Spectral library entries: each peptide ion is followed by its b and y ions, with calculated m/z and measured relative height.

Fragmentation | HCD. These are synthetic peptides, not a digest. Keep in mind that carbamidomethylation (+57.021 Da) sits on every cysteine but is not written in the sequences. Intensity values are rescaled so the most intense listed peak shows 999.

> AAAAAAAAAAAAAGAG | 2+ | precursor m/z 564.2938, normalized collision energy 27
(143.081,200) (b2)
(147.076,240) (y2)
(204.098,190) (y3)
(214.119,340) (b3)
(275.135,130) (y4)
(285.156,460) (b4)
(346.172,90) (y5)
(356.193,589) (b5)
(417.209,90) (y6)
(427.230,999) (b6)
(488.246,60) (y7)
(498.267,519) (b7)
(559.283,50) (y8)
(569.304,500) (b8)
(630.321,30) (y9)
(640.341,380) (b9)
(711.378,460) (b10)
(782.416,420) (b11)
(843.432,40) (y12)
(853.453,270) (b12)
(981.511,70) (b14)

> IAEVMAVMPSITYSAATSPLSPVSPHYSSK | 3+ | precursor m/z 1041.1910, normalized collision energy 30
(147.113,62) (y1)
(185.128,699) (b2)
(314.171,999) (b3)
(321.177,175) (y3)
(413.239,375) (b4)
(484.240,175) (y4)
(544.280,262) (b5)
(544.772,37) (y10++)
(615.317,475) (b6)
(621.299,62) (y5)
(649.841,75) (y12++)
(714.385,400) (b7)
(718.352,637) (y6)
(805.384,325) (y7)
(845.426,75) (b8)
(904.452,62) (y8)
(1001.505,749) (y9)
(1088.537,375) (y10)
(1139.073,624) (y22++)
(1204.594,262) (y23++)
(1254.128,75) (y24++)
(1298.674,799) (y12)
(1385.706,325) (y13)
(1486.754,212) (y14)
(1557.791,200) (y15)
(1628.828,87) (y16)
(1715.860,50) (y17)

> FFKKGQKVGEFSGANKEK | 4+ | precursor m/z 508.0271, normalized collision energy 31
(147.113,430) (y1)
(259.650,97) (y4++)
(276.171,139) (b4++)
(295.144,208) (b2)
(295.169,97) (y5++)
(323.680,402) (y6++)
(367.196,500) (y7++)
(383.885,28) (b10+++)
(404.250,180) (y3)
(423.239,14) (b3)
(431.898,83) (y12+++)
(432.758,305) (b7++)
(432.908,194) (b11+++)
(440.730,278) (y8++)
(461.919,208) (b12+++)
(480.926,139) (b13+++)
(482.292,264) (b8++)
(493.591,42) (y14+++)
(504.605,28) (b14+++)
(505.251,69) (y9++)
(510.803,69) (b9++)
(518.293,583) (y4)
(533.762,444) (y10++)
(536.290,278) (y15+++)
(551.334,55) (b4)
(575.324,500) (b10++)
(578.988,888) (y16+++)
(583.296,278) (y11++)
(585.318,42) (b16+++)
(589.330,389) (y5)
(628.011,624) (y17+++)
(646.352,999) (y6)
(647.344,472) (y12++)
(648.859,333) (b11++)
(692.375,111) (b12++)
(720.885,250) (b13++)
(733.384,569) (y7)
(736.414,69) (b6)
(739.884,208) (y14++)
(756.404,125) (b14++)
(803.931,236) (y15++)
(813.425,69) (b15++)
(864.509,28) (b7)
(880.452,111) (y8)
(1066.516,69) (y10)

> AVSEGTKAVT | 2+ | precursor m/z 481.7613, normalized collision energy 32
(120.066,629) (y1)
(171.113,929) (b2)
(219.134,50) (y2)
(258.145,140) (b3)
(337.179,30) (b7++)
(353.193,80) (y7++)
(387.187,30) (b4)
(396.709,60) (y8++)
(418.266,180) (y4)
(444.209,20) (b5)
(519.314,60) (y5)
(545.257,50) (b6)
(576.335,470) (y6)
(673.352,999) (b7)
(705.378,130) (y7)
(744.389,440) (b8)
(792.410,859) (y8)
(843.457,110) (b9)

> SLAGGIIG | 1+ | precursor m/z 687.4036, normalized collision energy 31
(189.123,272) (y2)
(201.123,400) (b2)
(272.160,164) (b3)
(302.207,36) (y3)
(329.182,91) (b4)
(386.203,999) (b5)
(416.250,18) (y5)
(487.287,36) (y6)
(499.287,726) (b6)
(612.372,73) (b7)

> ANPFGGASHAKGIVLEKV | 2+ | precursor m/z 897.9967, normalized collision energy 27
(186.087,130) (b2)
(246.181,240) (y2)
(283.140,90) (b3)
(375.224,110) (y3)
(430.208,60) (b4)
(487.230,30) (b5)
(488.308,140) (y4)
(544.251,20) (b6)
(587.376,60) (y5)
(615.289,30) (b7)
(702.321,20) (b8)
(710.888,30) (b15++)
(757.482,60) (y7)
(775.410,150) (b16++)
(805.457,999) (y16++)
(839.457,300) (b17++)
(862.478,90) (y17++)
(885.577,40) (y8)
(910.417,70) (b10)
(956.614,60) (y9)
(1038.512,60) (b11)
(1093.673,60) (y10)
(1180.705,60) (y11)
(1208.617,110) (b13)
(1251.742,20) (y12)
(1307.686,150) (b14)
(1308.763,80) (y13)
(1365.785,120) (y14)
(1420.770,80) (b15)
(1549.812,100) (b16)
(1609.906,30) (y16)

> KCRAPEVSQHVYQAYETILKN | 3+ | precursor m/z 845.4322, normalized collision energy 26
(133.061,100) (y1)
(261.156,599) (y2)
(374.240,200) (y3)
(597.296,700) (b10++)
(646.830,999) (b11++)
(728.362,300) (b12++)
(792.391,300) (b13++)
(827.910,400) (b14++)
(841.435,100) (b7)
(909.441,200) (b15++)
(951.515,100) (y8)
(973.963,500) (b16++)
(1024.486,500) (b17++)
(1056.526,200) (b9)
(1081.028,700) (b18++)
(1137.570,799) (b19++)
(1242.636,300) (y10)

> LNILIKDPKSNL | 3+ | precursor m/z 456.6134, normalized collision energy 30
(132.102,90) (y1)
(228.134,999) (b2)
(246.145,80) (y2)
(279.666,30) (y5++)
(333.177,60) (y3)
(341.218,460) (b3)
(401.227,190) (y7++)
(454.302,120) (b4)
(457.769,170) (y8++)
(461.272,50) (y4)
(514.311,310) (y9++)
(558.325,869) (y5)
(570.853,350) (y10++)
(627.874,390) (y11++)
(673.352,200) (y6)
(801.446,350) (y7)
(810.508,80) (b7)
(914.531,230) (y8)
(1027.615,140) (y9)

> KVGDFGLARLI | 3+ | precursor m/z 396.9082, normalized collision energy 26
(132.102,20) (y1)
(236.666,20) (y4++)
(245.186,20) (y2)
(293.208,70) (y5++)
(302.658,20) (b6++)
(400.219,230) (b4)
(401.287,110) (y3)
(472.324,999) (y4)
(472.769,40) (b9++)
(547.287,80) (b5)
(585.408,200) (y5)
(604.309,340) (b6)
(642.430,110) (y6)
(717.393,30) (b7)

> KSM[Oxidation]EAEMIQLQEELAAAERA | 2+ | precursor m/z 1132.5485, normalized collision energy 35
(246.156,260) (y2)
(363.170,120) (b3)
(375.199,270) (y3)
(446.236,330) (y4)
(492.212,190) (b4)
(517.273,549) (y5)
(563.249,170) (b5)
(588.310,679) (y6)
(692.292,230) (b6)
(701.394,699) (y7)
(823.332,370) (b7)
(830.437,559) (y8)
(936.417,230) (b8)
(959.479,649) (y9)
(1064.475,120) (b9)
(1087.538,999) (y10)
(1200.622,949) (y11)
(1328.680,899) (y12)
(1441.765,509) (y13)
(1572.805,170) (y14)

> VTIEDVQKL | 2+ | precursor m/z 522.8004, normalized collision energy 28
(132.102,70) (y1)
(201.123,490) (b2)
(260.197,210) (y2)
(388.255,90) (y3)
(422.742,150) (y7++)
(443.250,40) (b4)
(473.266,50) (y8++)
(487.324,70) (y4)
(558.277,70) (b5)
(602.351,270) (y5)
(657.345,40) (b6)
(731.393,699) (y6)
(785.404,40) (b7)
(844.477,999) (y7)
(913.499,20) (b8)
(945.525,509) (y8)

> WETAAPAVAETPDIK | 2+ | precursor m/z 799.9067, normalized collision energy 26
(147.113,20) (y1)
(316.129,220) (b2)
(417.177,110) (b3)
(472.277,100) (y4)
(488.214,60) (b4)
(520.785,100) (y10++)
(556.303,30) (y11++)
(559.251,170) (b5)
(573.324,60) (y5)
(702.367,40) (y6)
(773.404,110) (y7)
(826.409,20) (b8)
(872.472,40) (y8)
(943.509,40) (y9)
(1040.562,999) (y10)
(1111.599,170) (y11)
(1127.537,20) (b11)
(1182.636,100) (y12)
(1283.684,180) (y13)
(1412.727,20) (y14)

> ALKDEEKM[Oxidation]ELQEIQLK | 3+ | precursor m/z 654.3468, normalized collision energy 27
(147.113,250) (y1)
(185.128,250) (b2)
(260.197,250) (y2)
(388.255,166) (y3)
(428.250,83) (b4)
(501.340,250) (y4)
(545.758,166) (b9++)
(574.305,83) (y9++)
(602.300,333) (b10++)
(630.382,250) (y5)
(638.352,166) (y10++)
(666.329,166) (b11++)
(686.336,166) (b6)
(702.874,166) (y11++)
(730.851,166) (b12++)
(758.441,583) (y6)
(767.395,166) (y12++)
(787.393,166) (b13++)
(814.430,166) (b7)
(824.909,999) (y13++)
(851.422,166) (b14++)
(871.525,250) (y7)
(888.956,832) (y14++)
(1000.567,166) (y8)

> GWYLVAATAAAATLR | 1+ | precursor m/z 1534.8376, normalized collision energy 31
(175.119,999) (y1)
(244.108,140) (b2)
(288.203,200) (y2)
(407.171,390) (b3)
(460.288,200) (y4)
(520.255,470) (b4)
(531.325,250) (y5)
(619.324,300) (b5)
(690.361,410) (b6)
(761.398,430) (b7)
(845.484,230) (y9)
(862.446,280) (b8)
(916.521,260) (y10)
(933.483,250) (b9)
(1004.520,470) (b10)
(1075.557,370) (b11)